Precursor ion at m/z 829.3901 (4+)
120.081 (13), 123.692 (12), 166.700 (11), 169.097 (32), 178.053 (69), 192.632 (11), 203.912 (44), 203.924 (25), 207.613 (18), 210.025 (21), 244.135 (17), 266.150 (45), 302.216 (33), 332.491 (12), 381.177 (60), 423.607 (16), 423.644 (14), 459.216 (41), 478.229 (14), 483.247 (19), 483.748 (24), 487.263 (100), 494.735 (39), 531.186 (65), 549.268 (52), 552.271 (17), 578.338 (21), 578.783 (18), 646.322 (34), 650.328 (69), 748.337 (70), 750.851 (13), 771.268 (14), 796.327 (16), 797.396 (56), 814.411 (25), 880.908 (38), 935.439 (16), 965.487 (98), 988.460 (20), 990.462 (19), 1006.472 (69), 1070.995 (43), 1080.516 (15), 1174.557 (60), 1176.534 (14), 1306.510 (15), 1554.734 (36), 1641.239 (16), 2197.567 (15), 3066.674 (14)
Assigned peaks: 487.26 y4 | 244.14 y4++ | 650.33 y5 | 797.40 y6 | 965.49 y8 | 483.25 y8++ | 1080.52 y9 | 748.34 y13++ | 880.91 y16++ | 1071.00 y20++ | 935.44 b12 | 1006.47 b13 | 552.27 b14++ | 1174.56 b15 | 1554.73 b19 | 459.22 b12-H2O++ | 988.46 b13-H2O | 494.74 b13-H2O++ | 578.78 b15-H2O++ | 169.10 int AP | 266.15 int PAP | 381.18 int PPGE | 478.23 int PPGEP | 531.19 int PGTC[+57.0215]D | 549.27 int PAPPGE | 120.08 Imm-F
Putative peptide: GPGAHASGAAGTAPAPPGEPPAPGTC[+57.0215]DPAFYPSQR
Match probability: 0.90
Mods: carbamidomethylation on C26
Monoisotopic mass: 3313.5211 Da
Share of listed intensity explained: 68%
Bond coverage: 11 of 34
Organism: Homo sapiens
Precursor neutral mass: 3313.531 Da

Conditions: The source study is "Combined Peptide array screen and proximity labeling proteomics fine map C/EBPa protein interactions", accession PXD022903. Species sampled: Homo sapiens. The sample: strain: NB4; material: cells; extract: neutravidin pulldown of biotinylated proteins; method: BioID, label-free DDA, Q Exactive HF-X. The digest was prepared with trypsin. Fragmentation was carried out by HCD.